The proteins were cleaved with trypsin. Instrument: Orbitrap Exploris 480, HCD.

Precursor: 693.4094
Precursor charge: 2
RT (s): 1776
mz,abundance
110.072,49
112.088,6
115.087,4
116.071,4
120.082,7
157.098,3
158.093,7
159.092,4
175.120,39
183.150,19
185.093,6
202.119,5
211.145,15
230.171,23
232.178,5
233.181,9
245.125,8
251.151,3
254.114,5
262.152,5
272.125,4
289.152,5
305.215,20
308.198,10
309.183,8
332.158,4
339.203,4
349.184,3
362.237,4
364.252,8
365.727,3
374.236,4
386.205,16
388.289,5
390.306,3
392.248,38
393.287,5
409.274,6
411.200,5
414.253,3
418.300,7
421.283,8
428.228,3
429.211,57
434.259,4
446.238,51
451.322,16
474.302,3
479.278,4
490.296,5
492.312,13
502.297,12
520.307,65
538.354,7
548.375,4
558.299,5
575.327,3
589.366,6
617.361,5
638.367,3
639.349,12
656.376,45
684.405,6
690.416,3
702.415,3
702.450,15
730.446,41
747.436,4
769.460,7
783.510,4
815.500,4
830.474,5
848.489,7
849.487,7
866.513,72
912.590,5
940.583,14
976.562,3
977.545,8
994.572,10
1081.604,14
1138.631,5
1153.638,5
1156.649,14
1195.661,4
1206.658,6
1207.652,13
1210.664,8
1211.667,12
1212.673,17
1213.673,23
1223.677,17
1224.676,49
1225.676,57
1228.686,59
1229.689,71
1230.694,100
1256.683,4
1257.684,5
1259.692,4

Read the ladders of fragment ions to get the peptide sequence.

The precursor sits at m/z 693.4094 with charge 2+, so the neutral mass is 1384.804 Da.

y series | from C-terminus | start H2O + H+ (19.018):
y1 175.120: +156.102 = R
y2 262.152: +87.032 = S
y3 349.184: +87.032 = S
y4 446.238: +97.054 = P
y6 656.376: +210.138 = possibly L/I + P
y7 769.460: +113.084 = L/I
y8 866.513: +97.053 = P
y9 994.572: +128.059 = Q
Intact peptide (MH+) less the final y ion: 391.24 = S with the terminal +304.21

b-ion series, N-terminus onward, starting at 1.007 (a proton):
b1 392.248: +391.241 = S with the terminal +304.21
b2 520.307: +128.059 = Q
b3 617.361: +97.054 = P
b4 730.446: +113.085 = L/I
b6 940.583: +210.137 = possibly L/I + P

Result: [TMTpro]-SQPL[210.137 Da]PSSR, incomplete where a mass is shown. L stands for leucine or isoleucine, which have the same mass.

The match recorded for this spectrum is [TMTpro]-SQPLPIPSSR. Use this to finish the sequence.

PI weighs 210.137, for the gap of 210.137.
The peptide's calculated mass is 1384.800 Da.

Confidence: very strong
Peak labels:
- immonium R-NH3, 112.088
- y1-NH3, 158.093
- y1, 175.120
- y2-NH3, 245.125
- PSS-H2O internal, 254.114
- y2, 262.152
- PSS internal, 272.125
- cleaved tag, 305.215
- PLP internal, 308.198
- y3-NH3, 332.158
- QPL internal, 339.203
- y3, 349.184
- a1, 364.252
- b1, 392.248
- PLPI internal, 421.283
- y4-H2O, 428.228
- y4-NH3, 429.211
- y4, 446.238
- a2, 492.312
- b2-H2O, 502.297
- b2, 520.307
- a3, 589.366
- b3, 617.361
- y6-H2O, 638.367
- y6-NH3, 639.349
- y6, 656.376
- prec-H2O++, 684.405
- a4, 702.450
- b4, 730.446
- y7, 769.460
- y8-NH3, 849.487
- y8, 866.513
- a6, 912.590
- b6, 940.583
- y9-H2O, 976.562
- y9-NH3, 977.545
- y9, 994.572